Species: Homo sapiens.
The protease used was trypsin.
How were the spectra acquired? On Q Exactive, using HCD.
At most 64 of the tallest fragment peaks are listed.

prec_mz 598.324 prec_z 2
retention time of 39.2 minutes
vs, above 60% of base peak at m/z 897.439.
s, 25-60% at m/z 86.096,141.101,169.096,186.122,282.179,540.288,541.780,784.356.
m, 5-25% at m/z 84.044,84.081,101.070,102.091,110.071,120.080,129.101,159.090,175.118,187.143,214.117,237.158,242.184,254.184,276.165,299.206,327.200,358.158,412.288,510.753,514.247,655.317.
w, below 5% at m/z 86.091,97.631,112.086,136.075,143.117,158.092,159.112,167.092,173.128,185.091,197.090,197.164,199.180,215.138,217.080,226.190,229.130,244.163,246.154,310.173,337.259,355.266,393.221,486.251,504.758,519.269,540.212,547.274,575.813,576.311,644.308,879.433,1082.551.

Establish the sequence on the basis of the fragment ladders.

The precursor, m/z 598.324 with charge state 2+, has neutral mass 1194.633 Da.

y series, read from the C-terminus, beginning at water plus a proton (19.018):
y1 175.118: +156.100 = R
y2 246.154: +71.036 = A
y3 393.221: +147.067 = F
y4 540.288: +147.067 = F
y5 655.317: +115.029 = D
y6 784.356: +129.039 = E
y7 897.439: +113.083 = L/I
y8 1082.551: +185.112 = K(+57.02)
Gap from the last y ion to MH+: 113.09 = L/I

The b ions, taken from the N-terminus, build up from a proton (1.007):
b(n) 299.206: +298.199 = a stretch of undetermined residues
b(n) 412.288: +113.082 = L/I

LK[Carbamidomethyl]LEDFFAR, calculated mass 1194.640 Da, is the peptide that was matched. The ladders do not distinguish L from I.

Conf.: 90%
Marked peaks:
imm. E-H2O 84.044
imm. L/I 86.096
imm. R-NH3 112.086
imm. F 120.080
y(1)-NH3 158.092
y(1) 175.118
y(2)-NH3 229.130
y(2) 246.154
b(2)-NH3 282.179
b(2) 299.206
internal LED 358.158
y(3) 393.221
b(3) 412.288
y(4) 540.288
y(8)^2 541.780
y(5) 655.317
y(6) 784.356
y(7)-H2O 879.433
y(7) 897.439
y(8) 1082.551